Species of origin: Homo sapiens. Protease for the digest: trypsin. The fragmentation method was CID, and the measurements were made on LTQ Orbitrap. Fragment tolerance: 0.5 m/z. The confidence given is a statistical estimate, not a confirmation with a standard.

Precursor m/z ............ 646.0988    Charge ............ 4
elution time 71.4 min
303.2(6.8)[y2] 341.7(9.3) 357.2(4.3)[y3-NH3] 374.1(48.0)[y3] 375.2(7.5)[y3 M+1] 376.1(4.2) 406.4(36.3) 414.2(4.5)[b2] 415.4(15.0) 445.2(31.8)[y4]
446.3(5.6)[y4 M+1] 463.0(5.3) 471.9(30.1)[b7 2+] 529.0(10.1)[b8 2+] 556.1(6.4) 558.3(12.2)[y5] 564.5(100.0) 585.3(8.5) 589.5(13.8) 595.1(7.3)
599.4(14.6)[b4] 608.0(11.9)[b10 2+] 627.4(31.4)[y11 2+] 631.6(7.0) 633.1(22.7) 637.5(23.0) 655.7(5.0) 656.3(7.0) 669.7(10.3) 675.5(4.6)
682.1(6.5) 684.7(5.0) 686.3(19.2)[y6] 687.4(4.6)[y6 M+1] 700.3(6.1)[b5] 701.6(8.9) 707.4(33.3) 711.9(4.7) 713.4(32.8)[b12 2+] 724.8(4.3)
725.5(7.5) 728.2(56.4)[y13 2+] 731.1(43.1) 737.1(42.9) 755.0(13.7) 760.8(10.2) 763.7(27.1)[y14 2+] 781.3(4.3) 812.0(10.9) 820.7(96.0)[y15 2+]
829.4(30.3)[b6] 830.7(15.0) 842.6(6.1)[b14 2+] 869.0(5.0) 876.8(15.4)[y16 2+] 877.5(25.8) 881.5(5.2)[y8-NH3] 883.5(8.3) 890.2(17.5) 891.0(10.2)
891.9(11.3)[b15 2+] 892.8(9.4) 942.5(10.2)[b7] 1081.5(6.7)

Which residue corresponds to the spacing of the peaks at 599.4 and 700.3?
Between the peaks lies a gap of 100.9, matching threonine (T), for which the residue mass is 101.0.

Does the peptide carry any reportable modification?
Yes - a TMT 6/10/11-plex tag on the N-terminus.

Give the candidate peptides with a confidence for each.
1) [+229.1629]-AIGQTELNASNPEEVLQLAAQR (prob. 99%)

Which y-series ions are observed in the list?
y2, y3, y4, y5, y6, y11, y13, y14, y15 and y16.

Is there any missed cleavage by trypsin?
Missed cleavages: none.

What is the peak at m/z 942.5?
At m/z 942.5 the ion is b7, which denotes the first 7 residues (AIGQTEL), charge 1+.